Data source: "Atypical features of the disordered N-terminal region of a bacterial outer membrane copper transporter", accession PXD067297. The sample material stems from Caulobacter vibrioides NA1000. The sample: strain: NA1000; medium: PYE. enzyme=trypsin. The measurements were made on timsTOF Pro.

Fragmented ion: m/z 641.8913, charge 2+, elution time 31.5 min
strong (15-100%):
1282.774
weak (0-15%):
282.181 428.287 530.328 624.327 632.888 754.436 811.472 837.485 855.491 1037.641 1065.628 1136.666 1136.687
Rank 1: LREELLTPIAK
Match confidence: 0.90
Modifications: none
Molecular formula: C58H103N15O17
Monoisotopic mass: 1281.7656 Da
Backbone bonds with an ion: 3 of 10
Protein's organism: Caulobacter vibrioides
Order not shown by the fragments: L1-T7, P8-I9
Peak identities: {"PIA internal": 282.181, "y4": 428.287, "parent-H2O^2+": 632.888, "b7-H2O": 837.485, "b7": 855.491, "b9": 1065.628, "b10": 1136.666, "parent": 1282.774}